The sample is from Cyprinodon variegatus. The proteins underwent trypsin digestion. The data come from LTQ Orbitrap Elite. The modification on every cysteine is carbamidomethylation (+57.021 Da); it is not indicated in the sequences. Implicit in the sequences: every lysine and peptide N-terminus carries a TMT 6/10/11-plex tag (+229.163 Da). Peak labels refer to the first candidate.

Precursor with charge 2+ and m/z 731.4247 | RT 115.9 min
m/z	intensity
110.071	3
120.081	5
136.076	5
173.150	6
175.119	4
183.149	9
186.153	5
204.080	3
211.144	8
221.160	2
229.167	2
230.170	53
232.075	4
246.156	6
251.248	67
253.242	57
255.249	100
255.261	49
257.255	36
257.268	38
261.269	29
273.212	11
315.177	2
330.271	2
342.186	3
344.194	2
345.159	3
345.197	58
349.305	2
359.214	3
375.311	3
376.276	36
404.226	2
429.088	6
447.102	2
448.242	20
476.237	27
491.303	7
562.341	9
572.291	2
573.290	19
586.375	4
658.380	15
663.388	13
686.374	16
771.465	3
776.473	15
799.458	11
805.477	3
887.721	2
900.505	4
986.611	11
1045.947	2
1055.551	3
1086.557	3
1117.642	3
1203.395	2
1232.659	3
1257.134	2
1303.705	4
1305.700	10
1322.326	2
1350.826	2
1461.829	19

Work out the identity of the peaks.
y(1) 376.276
y(2) 491.303
y(3) 562.341
y(4) 663.388
y(5) 776.473
y(7) 986.611
y(8) 1117.642
b(1) 345.197
b(2) 476.237
b(3) 573.290
b(4) 686.374
b(5) 799.458
b(6) 900.505
a(2) 448.242
a(4) 658.380
a(5) 771.465
p 1461.829
int. MPI 342.186
whole tag 230.170

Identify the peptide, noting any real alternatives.
DMPILTADK
Assignment confidence: 99%
Not ruled out: none

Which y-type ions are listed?
y1, y2, y3, y4, y5, y7 and y8.